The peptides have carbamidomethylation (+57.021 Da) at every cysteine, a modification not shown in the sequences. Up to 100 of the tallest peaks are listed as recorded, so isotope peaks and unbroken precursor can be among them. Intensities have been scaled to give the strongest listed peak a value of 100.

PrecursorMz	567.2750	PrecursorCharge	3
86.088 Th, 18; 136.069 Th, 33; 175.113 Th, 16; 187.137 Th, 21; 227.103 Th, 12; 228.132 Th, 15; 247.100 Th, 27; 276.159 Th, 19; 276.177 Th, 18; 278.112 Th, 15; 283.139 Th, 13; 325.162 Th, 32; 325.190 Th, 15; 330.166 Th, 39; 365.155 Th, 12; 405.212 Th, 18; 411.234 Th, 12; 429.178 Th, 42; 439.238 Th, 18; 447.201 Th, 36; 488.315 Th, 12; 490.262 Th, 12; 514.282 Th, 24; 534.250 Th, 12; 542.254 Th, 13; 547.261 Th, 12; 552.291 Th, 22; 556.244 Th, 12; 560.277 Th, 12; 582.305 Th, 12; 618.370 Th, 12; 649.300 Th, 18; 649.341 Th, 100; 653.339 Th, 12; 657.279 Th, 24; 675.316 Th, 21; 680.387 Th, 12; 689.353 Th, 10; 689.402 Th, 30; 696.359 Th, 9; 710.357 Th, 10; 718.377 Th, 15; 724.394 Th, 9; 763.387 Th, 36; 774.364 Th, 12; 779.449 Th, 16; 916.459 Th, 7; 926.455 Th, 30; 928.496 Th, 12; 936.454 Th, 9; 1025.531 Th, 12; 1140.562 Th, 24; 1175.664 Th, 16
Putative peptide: [-17.0265]-QYATLDVYNPFETR, probability 90%
Modifications: cyclisation to pyroglutamate on the N-terminus; Formula: C78H110N18O25; Monoisotopic mass: 1698.7890 Da; Mass error: +8.4 ppm; Bonds covered: 8 of 13; Species: Homo sapiens; Neutral mass: 1698.803 Da; Residues whose order the peaks leave open: Q1-T4, E12-R14
Peak labels: 405.212 y3, 429.178 b4-H2O, 447.201 b4, 542.254 b5-H2O, 552.291 y4, 560.277 b5, 649.341 y5, 657.279 b6-H2O, 675.316 b6, 763.387 y6, 774.364 b7, 926.455 y7, 1025.531 y8, 1140.562 y9

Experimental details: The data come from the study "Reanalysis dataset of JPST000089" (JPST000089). The sample derives from Homo sapiens. The sample: strain: TIG-120; material: dermal fibroblast cells. For digestion, trypsin was used. Data were collected on TripleTOF 5600.